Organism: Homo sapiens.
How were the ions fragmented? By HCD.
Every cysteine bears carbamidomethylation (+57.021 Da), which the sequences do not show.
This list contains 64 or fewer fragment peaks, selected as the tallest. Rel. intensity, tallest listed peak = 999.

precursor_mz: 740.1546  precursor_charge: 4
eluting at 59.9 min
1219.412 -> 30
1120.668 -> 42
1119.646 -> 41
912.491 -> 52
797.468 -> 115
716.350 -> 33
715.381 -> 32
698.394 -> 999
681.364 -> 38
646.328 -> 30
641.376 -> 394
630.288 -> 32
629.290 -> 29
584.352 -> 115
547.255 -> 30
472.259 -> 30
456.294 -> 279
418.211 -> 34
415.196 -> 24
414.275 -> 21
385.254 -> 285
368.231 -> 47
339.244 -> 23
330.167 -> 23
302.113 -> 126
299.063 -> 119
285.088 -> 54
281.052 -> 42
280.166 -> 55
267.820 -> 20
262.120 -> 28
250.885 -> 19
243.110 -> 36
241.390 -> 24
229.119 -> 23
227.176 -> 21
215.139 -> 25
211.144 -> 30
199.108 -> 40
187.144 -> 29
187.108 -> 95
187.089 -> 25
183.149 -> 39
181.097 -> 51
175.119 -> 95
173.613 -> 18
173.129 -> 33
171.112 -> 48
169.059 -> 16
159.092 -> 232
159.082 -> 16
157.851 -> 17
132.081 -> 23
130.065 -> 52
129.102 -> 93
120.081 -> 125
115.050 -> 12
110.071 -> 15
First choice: VGFNVEPLKAPGHVSLTLWDVGGQAPLR
Match probability: 0.90
Formula: C136H213N37O37 | Calculated monoisotopic mass: 2956.5923 Da | Mass error: -1.0 ppm | Intensity explained: 77% | Protein: ADP-ribosylation factor-like protein 11 (ARL11, Q969Q4) | Protein positions: 44-71 | Neutral mass: 2956.589 Da | Order taken from the database: V1-N4, V5-E6, P7-W19, P26-L27
Fragment ions:
1219.412 -> 30 = unassigned
1120.668 -> 42 = unassigned
1119.646 -> 41 = unassigned
912.491 -> 52 = y9
797.468 -> 115 = y8
716.350 -> 33 = unassigned
715.381 -> 32 = unassigned
698.394 -> 999 = y7
681.364 -> 38 = y7-NH3
646.328 -> 30 = b6
641.376 -> 394 = y6
630.288 -> 32 = unassigned
629.290 -> 29 = b6-NH3
584.352 -> 115 = y5
547.255 -> 30 = unassigned
472.259 -> 30 = unassigned
456.294 -> 279 = y4
418.211 -> 34 = b4
415.196 -> 24 = int. LWD
414.275 -> 21 = unassigned
385.254 -> 285 = y3
368.231 -> 47 = y3-NH3
339.244 -> 23 = unassigned
330.167 -> 23 = unassigned
302.113 -> 126 = int. WD
299.063 -> 119 = unassigned
285.088 -> 54 = unassigned
281.052 -> 42 = unassigned
280.166 -> 55 = unassigned
267.820 -> 20 = unassigned
262.120 -> 28 = int. FN
250.885 -> 19 = unassigned
243.110 -> 36 = int. GGQ
241.390 -> 24 = unassigned
229.119 -> 23 = int. VE
227.176 -> 21 = unassigned
215.139 -> 25 = int. LT
211.144 -> 30 = int. PL
199.108 -> 40 = unassigned
187.144 -> 29 = int. LT-CO
187.108 -> 95 = int. VS
187.089 -> 25 = unassigned
183.149 -> 39 = int. PL-CO
181.097 -> 51 = unassigned
175.119 -> 95 = y1
173.613 -> 18 = unassigned
173.129 -> 33 = unassigned
171.112 -> 48 = unassigned
169.059 -> 16 = unassigned
159.092 -> 232 = immonium W
159.082 -> 16 = unassigned
157.851 -> 17 = unassigned
132.081 -> 23 = unassigned
130.065 -> 52 = unassigned
129.102 -> 93 = a2
120.081 -> 125 = immonium F
115.050 -> 12 = int. GG
110.071 -> 15 = immonium H